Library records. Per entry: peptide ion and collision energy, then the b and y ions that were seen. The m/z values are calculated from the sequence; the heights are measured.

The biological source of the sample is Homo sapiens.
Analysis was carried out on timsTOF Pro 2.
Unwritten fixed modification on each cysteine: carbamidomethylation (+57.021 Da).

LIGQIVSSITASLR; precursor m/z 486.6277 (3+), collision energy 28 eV
pic 412.2554 / 89 b4
pic 446.2722 / 68 y4
pic 547.3198 / 100 y5
pic 624.4079 / 53 b6
pic 660.4039 / 66 y6
pic 834.4680 / 52 y8

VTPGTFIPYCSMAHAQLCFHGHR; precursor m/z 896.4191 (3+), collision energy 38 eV
pic 369.1993 / 68 y3
pic 506.2582 / 57 y4
pic 716.3978 / 30 b7
pic 986.4298 / 100 y16++
pic 1042.9718 / 77 y17++
pic 1195.5406 / 43 y20++
pic 1244.0670 / 53 y21++

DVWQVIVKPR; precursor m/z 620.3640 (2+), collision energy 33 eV
pic 272.1717 / 100 y2
pic 400.2667 / 49 y3
pic 401.1819 / 48 b3
pic 499.3351 / 87 y4
pic 529.2405 / 65 b4
pic 612.4191 / 52 y5
pic 628.3090 / 20 b5
pic 711.4875 / 67 y6
pic 741.3930 / 65 b6
pic 839.5461 / 55 y7
pic 1025.6255 / 39 y8

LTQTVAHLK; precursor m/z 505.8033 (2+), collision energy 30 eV
pic 397.2558 / 53 y3
pic 444.2453 / 27 b4
pic 468.2929 / 74 y4
pic 543.3137 / 16 b5
pic 567.3613 / 37 y5
pic 668.4090 / 100 y6
pic 751.4097 / 21 b7
pic 796.4676 / 63 y7
pic 897.5153 / 31 y8

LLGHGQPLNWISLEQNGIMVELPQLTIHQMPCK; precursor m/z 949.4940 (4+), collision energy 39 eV
pic 606.3358 / 80 b6
pic 615.3431 / 94 b11++
pic 715.4012 / 87 b13++
pic 800.3542 / 60 y6
pic 816.4727 / 35 b8
pic 986.0260 / 100 b18++
pic 998.0148 / 59 y17++
pic 1055.0363 / 64 y18++
pic 1116.5948 / 36 b10
pic 1183.5869 / 68 y20++

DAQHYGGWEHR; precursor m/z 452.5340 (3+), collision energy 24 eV
pic 312.1779 / 62 y2
pic 371.1750 / 52 y6++
pic 441.2205 / 100 y3
pic 452.1888 / 31 b4
pic 452.7067 / 69 y7++
pic 458.1908 / 56 b8++
pic 521.2361 / 77 y8++
pic 585.2654 / 58 y9++
pic 615.2521 / 68 b5
pic 620.7839 / 75 y10++
pic 627.2997 / 57 y4
pic 672.2736 / 61 b6
pic 684.3212 / 59 y5
pic 729.2951 / 52 b7
pic 741.3427 / 81 y6
pic 904.4060 / 56 y7
pic 915.3744 / 20 b8
pic 1041.4650 / 57 y8

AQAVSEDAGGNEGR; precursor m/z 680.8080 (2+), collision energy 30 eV
pic 271.1401 / 66 b3
pic 370.2085 / 59 b4
pic 457.2405 / 48 b5
pic 475.2259 / 40 y4
pic 532.2474 / 36 y5
pic 586.2831 / 40 b6
pic 589.2689 / 60 y6
pic 660.3060 / 82 y7
pic 701.3101 / 100 b7
pic 772.3472 / 29 b8
pic 775.3329 / 55 y8
pic 829.3687 / 42 b9
pic 886.3901 / 14 b10
pic 904.3755 / 44 y9
pic 991.4075 / 97 y10
pic 1090.4760 / 44 y11
pic 1129.4756 / 22 b12
pic 1161.5131 / 77 y12

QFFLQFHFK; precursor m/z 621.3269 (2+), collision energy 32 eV
pic 294.1812 / 29 y2
pic 423.2027 / 67 b3
pic 431.2401 / 53 y3
pic 578.3085 / 44 y4
pic 706.3671 / 34 y5
pic 819.4512 / 100 y6
pic 966.5196 / 34 y7
pic 1113.5880 / 26 y8

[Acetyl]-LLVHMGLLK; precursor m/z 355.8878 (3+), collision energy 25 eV
pic 260.1969 / 66 y2
pic 349.7045 / 81 y6++
pic 373.2809 / 39 y3
pic 399.2387 / 62 y7++
pic 430.3024 / 47 y4
pic 455.7808 / 100 y8++
pic 561.3429 / 55 y5
pic 698.4018 / 63 y6
pic 797.4702 / 39 y7

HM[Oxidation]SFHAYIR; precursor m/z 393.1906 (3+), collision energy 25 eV
pic 285.1016 / 50 b2
pic 288.2030 / 74 y2
pic 328.6341 / 30 b5++
pic 330.1848 / 100 y5++
pic 403.7190 / 64 y6++
pic 451.2664 / 63 y3
pic 519.2020 / 46 b4
pic 522.3035 / 63 y4
pic 659.3624 / 24 y5
pic 727.2980 / 25 b6
pic 806.4308 / 35 y6

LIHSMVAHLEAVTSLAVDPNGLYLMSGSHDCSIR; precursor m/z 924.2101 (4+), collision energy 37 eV
pic 364.2343 / 34 b3
pic 501.7813 / 100 b9++
pic 566.3026 / 57 b10++
pic 601.8212 / 71 b11++
pic 650.2927 / 26 y5
pic 651.3553 / 57 b12++
pic 701.8792 / 52 b13++
pic 837.4558 / 24 b16++
pic 874.3836 / 40 y7
pic 886.9900 / 51 b17++
pic 889.4713 / 71 b8
pic 903.9167 / 88 y16++
pic 931.4050 / 17 y8
pic 944.5035 / 67 b18++
pic 961.4302 / 48 y17++
pic 1010.9644 / 56 y18++
pic 1018.4371 / 36 y9
pic 1046.4829 / 48 y19++
pic 1103.0250 / 59 y20++
pic 1146.5410 / 60 y21++
pic 1197.0648 / 61 y22++
pic 1202.6350 / 24 b11
pic 1425.6250 / 43 y12